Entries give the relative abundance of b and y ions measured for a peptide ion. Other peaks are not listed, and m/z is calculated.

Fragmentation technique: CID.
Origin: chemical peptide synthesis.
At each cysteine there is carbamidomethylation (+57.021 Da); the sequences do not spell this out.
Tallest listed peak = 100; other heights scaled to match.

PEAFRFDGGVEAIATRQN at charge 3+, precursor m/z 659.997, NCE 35
(417.220) 12 "y3"
(432.206) 6 "b7++"
(501.272) 6 "y9++"
(518.268) 56 "y4"
(529.783) 6 "y10++"
(538.762) 19 "b10++"
(589.305) 100 "y5"
(601.309) 12 "b5"
(603.283) 69 "b11++"
(615.807) 38 "y12++"
(638.801) 69 "b12++"
(695.344) 56 "b13++"
(702.389) 31 "y6"
(730.862) 50 "b14++"
(748.378) 6 "b6"
(767.392) 31 "y14++"
(773.426) 25 "y7"
(781.386) 19 "b15++"
(840.926) 12 "y15++"
(859.436) 56 "b16++"
(876.445) 31 "y16++"
(902.469) 12 "y8"
(923.466) 88 "b17++"
(1076.516) 12 "b10"
(1276.596) 6 "b12"

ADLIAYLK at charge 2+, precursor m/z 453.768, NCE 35
(147.113) 2 "y1"
(187.071) 19 "b2"
(260.197) 5 "y2"
(300.155) 28 "b3"
(360.736) 22 "y6++"
(413.239) 24 "b4"
(423.260) 16 "y3"
(484.277) 9 "b5"
(494.297) 100 "y4"
(607.381) 60 "y5"
(647.340) 5 "b6"
(720.465) 68 "y6"
(760.424) 7 "b7"
(835.492) 4 "y7"

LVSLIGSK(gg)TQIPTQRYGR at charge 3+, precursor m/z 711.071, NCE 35
(213.160) 1 "b2"
(300.192) 3 "b3"
(395.204) 6 "y3"
(413.276) 4 "b4"
(439.236) 8 "y7++"
(495.778) 2 "y8++"
(526.360) 3 "b5"
(559.807) 2 "y9++"
(571.332) 1 "b10++"
(583.381) 2 "b6"
(610.331) 7 "y10++"
(627.874) 2 "b11++"
(670.413) 2 "b7"
(676.401) 2 "b12++"
(679.363) 6 "y5"
(726.925) 2 "b13++"
(731.400) 6 "y11++"
(774.916) 14 "y12++"
(790.954) 1 "b14++"
(803.426) 100 "y13++"
(859.968) 41 "y14++"
(877.464) 1 "y7"
(912.551) 2 "b8"
(916.510) 16 "y15++"
(950.536) 2 "b16++"
(960.026) 73 "y16++"
(979.047) 1 "b17++"
(1009.561) 3 "y17++"
(1254.742) 1 "b11"

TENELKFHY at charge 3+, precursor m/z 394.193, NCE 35
(182.081) 8 "y1"
(231.098) 14 "b2"
(297.655) 2 "y4++"
(319.140) 1 "y2"
(345.140) 1 "b3"
(354.197) 50 "y5++"
(418.719) 2 "y6++"
(466.208) 7 "y3"
(474.183) 8 "b4"
(475.740) 100 "y7++"
(500.248) 14 "b8++"
(540.261) 58 "y8++"
(594.303) 3 "y4"
(707.388) 3 "y5"

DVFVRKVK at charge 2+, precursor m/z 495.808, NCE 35
(147.113) 7 "y1"
(215.103) 14 "b2"
(246.181) 7 "y2"
(315.227) 4 "y5++"
(362.171) 7 "b3"
(374.276) 7 "y3"
(388.761) 54 "y6++"
(422.756) 29 "b7++"
(438.295) 100 "y7++"
(530.377) 11 "y4"
(617.341) 7 "b5"
(629.446) 18 "y5"
(745.436) 29 "b6"
(776.514) 36 "y6"
(844.504) 57 "b7"

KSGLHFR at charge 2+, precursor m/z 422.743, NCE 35
(175.119) 6 "y1"
(216.134) 4 "b2"
(286.669) 5 "y4++"
(315.180) 5 "y5++"
(322.187) 7 "y2"
(335.687) 1 "b6++"
(358.696) 40 "y6++"
(386.240) 5 "b4"
(459.246) 14 "y3"
(523.299) 3 "b5"
(572.330) 4 "y4"
(629.352) 31 "y5"
(670.367) 7 "b6"
(716.384) 100 "y6"

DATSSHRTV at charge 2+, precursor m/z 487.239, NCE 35
(187.071) 8 "b2"
(219.134) 8 "y2"
(288.119) 12 "b3"
(300.167) 9 "y5++"
(343.683) 18 "y6++"
(375.235) 20 "y3"
(378.175) 19 "b7++"
(394.206) 100 "y7++"
(428.699) 71 "b8++"
(429.725) 57 "y8++"
(462.183) 5 "b5"
(512.294) 32 "y4"
(599.326) 34 "y5"
(686.358) 44 "y6"
(755.343) 11 "b7"
(787.406) 19 "y7"
(856.391) 6 "b8"